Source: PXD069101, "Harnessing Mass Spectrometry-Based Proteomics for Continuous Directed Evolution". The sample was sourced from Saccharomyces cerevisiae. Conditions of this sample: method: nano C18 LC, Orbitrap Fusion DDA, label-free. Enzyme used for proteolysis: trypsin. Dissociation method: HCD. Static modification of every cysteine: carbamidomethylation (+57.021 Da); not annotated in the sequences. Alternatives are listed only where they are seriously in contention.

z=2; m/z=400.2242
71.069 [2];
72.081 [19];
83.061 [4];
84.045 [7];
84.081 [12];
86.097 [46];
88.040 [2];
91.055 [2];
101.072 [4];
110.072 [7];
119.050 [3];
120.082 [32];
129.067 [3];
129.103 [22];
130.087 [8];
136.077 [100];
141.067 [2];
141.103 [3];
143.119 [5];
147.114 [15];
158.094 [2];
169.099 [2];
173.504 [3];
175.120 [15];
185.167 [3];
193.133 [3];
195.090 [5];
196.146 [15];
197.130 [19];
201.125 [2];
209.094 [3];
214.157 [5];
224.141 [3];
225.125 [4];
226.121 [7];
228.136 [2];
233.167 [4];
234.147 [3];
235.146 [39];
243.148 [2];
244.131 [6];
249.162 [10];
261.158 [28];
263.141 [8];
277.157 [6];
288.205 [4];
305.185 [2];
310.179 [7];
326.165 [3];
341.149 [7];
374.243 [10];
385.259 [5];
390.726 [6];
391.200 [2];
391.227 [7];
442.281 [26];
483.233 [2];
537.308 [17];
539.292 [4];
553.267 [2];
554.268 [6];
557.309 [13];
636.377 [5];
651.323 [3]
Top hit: FIAYASK
Match probability: 0.90
Formula: C39H58N8O10
Error: +7.8 ppm
Explained intensity: 39%
Neutral mass: 798.434 Da
Peak assignments: 84.081 = Imm-K-NH3, 86.097 = Imm-L/I, 120.082 = Imm-F, 129.103 = y1-H2O, 130.087 = y1-NH3, 136.077 = Imm-Y, 147.114 = y1, 233.167 = a2, 234.147 = y2, 305.185 = y3, 539.292 = y5